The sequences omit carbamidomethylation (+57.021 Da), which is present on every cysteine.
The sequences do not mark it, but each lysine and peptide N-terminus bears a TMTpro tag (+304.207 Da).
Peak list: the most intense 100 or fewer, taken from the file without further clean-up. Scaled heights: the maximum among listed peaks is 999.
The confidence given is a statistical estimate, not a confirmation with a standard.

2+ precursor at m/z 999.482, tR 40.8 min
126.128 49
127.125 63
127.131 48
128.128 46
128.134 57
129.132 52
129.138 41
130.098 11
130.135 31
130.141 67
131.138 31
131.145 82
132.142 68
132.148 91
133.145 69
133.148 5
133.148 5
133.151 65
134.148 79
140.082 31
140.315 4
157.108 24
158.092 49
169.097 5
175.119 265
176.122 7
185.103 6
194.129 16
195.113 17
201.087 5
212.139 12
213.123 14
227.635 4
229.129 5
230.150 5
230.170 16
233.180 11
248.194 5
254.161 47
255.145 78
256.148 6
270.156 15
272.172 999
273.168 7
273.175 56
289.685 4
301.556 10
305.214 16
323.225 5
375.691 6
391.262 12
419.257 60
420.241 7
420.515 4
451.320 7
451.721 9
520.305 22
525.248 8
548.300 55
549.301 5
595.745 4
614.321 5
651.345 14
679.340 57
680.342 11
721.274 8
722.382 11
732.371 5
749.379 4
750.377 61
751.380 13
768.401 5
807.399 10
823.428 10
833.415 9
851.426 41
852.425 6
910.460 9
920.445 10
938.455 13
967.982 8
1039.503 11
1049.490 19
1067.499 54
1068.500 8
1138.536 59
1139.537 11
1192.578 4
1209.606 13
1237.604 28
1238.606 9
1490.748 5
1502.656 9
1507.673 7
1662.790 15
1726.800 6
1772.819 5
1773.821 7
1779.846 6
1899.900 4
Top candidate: NEMATSEAVM(ox)GLGDPR
Certainty: 99%
Close rivals: none
Chemical formula: C75[13C]7H137N21[15N]2O30S2 | Calculated mass: 1996.9519 Da | Protein: Gamma-aminobutyric acid receptor subunit beta-2 (Gabrb2, P63138) | Taxon: Rattus norvegicus
Fragment annotation:
mz,ion
126.128,reporter
127.125,reporter
127.131,reporter
128.128,reporter
128.134,reporter
129.132,reporter
129.138,reporter
130.135,reporter
130.141,reporter
131.138,reporter
131.145,reporter
132.142,reporter
132.148,reporter
133.145,reporter
133.148,reporter
133.148,reporter
133.151,reporter
134.148,reporter
157.108,y1-H2O
158.092,y1-NH3
175.119,y1
176.122,y1 isotope
201.087,int EA
254.161,y2-H2O
255.145,y2-NH3
256.148,y2-NH3 isotope
272.172,y2
273.175,y2 isotope
305.214,whole tag
391.262,a1
419.257,b1
520.305,a2
548.300,b2
549.301,b2 isotope
614.321,y6
651.345,a3
679.340,b3
680.342,b3 isotope
722.382,a4
732.371,b4-H2O
750.377,b4
751.380,b4 isotope
823.428,a5
833.415,b5-H2O
851.426,b5
852.425,b5 isotope
910.460,a6
920.445,b6-H2O
938.455,b6
1039.503,a7
1049.490,b7-H2O
1067.499,b7
1068.500,b7 isotope
1138.536,b8
1139.537,b8 isotope
1209.606,a9
1237.604,b9
1238.606,b9 isotope
1490.748,b12-CH4SO
1662.790,b14-CH4SO
1726.800,b14

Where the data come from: The sample was sourced from Rattus norvegicus. Sample conditions: material: whole brain. Protein cleavage by trypsin. Fragmentation by HCD; spectra measured on Orbitrap Fusion.